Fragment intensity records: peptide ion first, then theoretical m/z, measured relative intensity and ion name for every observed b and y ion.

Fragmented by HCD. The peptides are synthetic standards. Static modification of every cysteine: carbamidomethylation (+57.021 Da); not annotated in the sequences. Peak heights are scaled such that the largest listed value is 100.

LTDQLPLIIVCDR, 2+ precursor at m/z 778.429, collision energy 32
[175.119:14] y1
[215.139:10] b2
[290.146:1] y2
[450.177:5] y3
[458.225:23] b4
[493.279:3] y8^2+
[549.245:8] y4
[549.821:1] y9^2+
[571.309:7] b5
[662.329:11] y5
[668.361:1] b6
[775.413:8] y6
[781.445:1] b7
[888.497:4] y7
[894.529:1] b8
[985.550:100] y8
[1098.634:7] y9
[1226.693:3] y10
[1341.719:3] y11
[1442.767:1] y12

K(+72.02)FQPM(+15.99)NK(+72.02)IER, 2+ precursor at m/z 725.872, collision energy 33
[175.119:30] y1
[304.162:10] y2
[348.192:45] b2
[417.246:10] y3
[476.250:47] b3
[488.250:24] y7^2+
[617.362:5] y4
[878.440:3] y6
[975.493:100] y7
[1103.551:24] y8
[1250.620:7] y9

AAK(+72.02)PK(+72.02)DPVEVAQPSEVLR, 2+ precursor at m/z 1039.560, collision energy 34
[175.119:79] y1
[288.203:21] y2
[343.198:87] b3
[387.271:12] y3
[440.250:10] b4
[700.399:66] y6
[828.457:20] y7
[899.495:57] y8
[998.563:44] y9
[1127.605:36] y10
[1323.727:100] y12
[1438.754:29] y13
[1735.922:23] y15

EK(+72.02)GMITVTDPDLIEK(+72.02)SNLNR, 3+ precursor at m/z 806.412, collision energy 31
[145.085:10] y2^2+
[175.119:24] y1
[289.162:25] y2
[330.166:13] b2
[387.187:44] b3
[402.246:12] y3
[416.218:1] b7^2+
[466.742:5] b8^2+
[466.743:5] y7^2+
[516.289:31] y4
[518.228:24] b4
[579.828:2] y9^2+
[603.321:74] y5
[630.295:2] b11^2+
[631.312:18] b5
[686.837:8] b12^2+
[732.360:12] b6
[743.379:1] b13^2+
[743.381:1] y12^2+
[803.437:43] y6
[807.900:2] b14^2+
[932.476:100] b8
[932.480:100] y7
[950.505:2] y16^2+
[1044.536:4] y18^2+
[1045.564:52] y8
[1144.555:3] b10
[1144.594:3] y19^2+
[1158.648:14] y9
[1259.582:3] b11
[1273.675:7] y10
[1370.727:25] y11
[1485.750:2] b13
[1485.754:2] y12
[1586.802:4] y13

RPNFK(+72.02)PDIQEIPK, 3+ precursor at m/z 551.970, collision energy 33
[147.113:37] y1
[244.166:75] y2
[254.161:11] b2
[258.140:5] b4^2+
[357.250:14] y3
[358.198:14] b5^2+
[368.204:10] b3
[470.261:31] y8^2+
[486.292:13] y4
[515.273:47] b4
[614.351:22] y5
[715.389:79] b5
[727.435:23] y6
[842.462:13] y7
[927.468:36] b7
[939.515:100] y8
[1040.552:8] b8

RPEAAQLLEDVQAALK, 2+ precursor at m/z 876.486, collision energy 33
[147.113:34] y1
[254.161:7] b2
[260.197:33] y2
[331.234:23] y3
[383.204:5] b3
[402.271:23] y4
[440.256:18] b8^2+
[454.241:4] b4
[504.777:13] b9^2+
[525.278:5] b5
[530.330:8] y5
[562.291:50] b10^2+
[611.825:20] b11^2+
[629.398:12] y6
[653.337:19] b6
[675.854:17] b12^2+
[711.373:37] b13^2+
[744.425:4] y7
[746.891:7] b14^2+
[766.421:34] b7
[803.433:2] b15^2+
[873.468:3] y8
[879.505:25] b8
[986.552:2] y9
[1008.547:26] b9
[1099.636:2] y10
[1123.574:100] b10
[1222.643:40] b11
[1350.701:18] b12
[1369.769:2] y13
[1421.738:20] b13
[1492.775:33] b14
[1595.864:2] y15
[1605.859:14] b15

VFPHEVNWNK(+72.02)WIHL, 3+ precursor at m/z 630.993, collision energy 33
[247.144:14] b2
[269.161:100] y2
[382.245:23] y3
[568.324:20] y4
[610.298:19] b5
[709.367:8] b6
[768.440:20] y5
[774.391:8] y11^2+
[823.410:20] b7
[882.483:18] y6
[1281.674:7] y9

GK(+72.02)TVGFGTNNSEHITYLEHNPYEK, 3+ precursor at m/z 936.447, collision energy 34
[147.113:6] y1
[258.145:16] b2
[276.155:5] y2
[359.193:12] b3
[536.271:16] y4
[916.416:2] y7
[937.439:100] y15^2+
[1073.495:5] y18^2+
[1175.540:3] y20^2+
[1293.611:6] y10

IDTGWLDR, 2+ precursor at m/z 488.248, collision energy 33
[175.119:41] y1
[229.118:32] b2
[290.146:10] y2
[295.158:2] y4^2+
[330.166:1] b3
[387.187:1] b4
[403.230:26] y3
[573.267:2] b5
[589.309:23] y4
[646.331:44] y5
[747.378:100] y6
[801.378:1] b7
[862.405:83] y7

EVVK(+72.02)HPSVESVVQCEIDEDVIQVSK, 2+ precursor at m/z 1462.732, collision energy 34
[147.113:16] y1
[229.118:28] b2
[234.145:43] y2
[328.187:16] b3
[333.213:39] y3
[461.272:40] y4
[528.303:20] b4
[574.356:59] y5
[665.362:100] b5
[788.451:17] y7
[917.494:34] y8
[948.515:15] b8
[1032.521:27] y9
[1077.557:20] b9
[1164.589:27] b10
[1362.726:62] b12
[1490.785:31] b13

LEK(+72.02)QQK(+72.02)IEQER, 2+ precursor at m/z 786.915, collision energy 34
[175.119:100] y1
[243.134:12] b2
[304.162:9] y2
[432.220:11] y3
[443.250:21] b3
[561.263:29] y4
[674.347:19] y5
[874.463:22] y6
[1002.521:46] y7
[1130.580:33] y8
[1330.696:16] y9
[1398.711:61] b10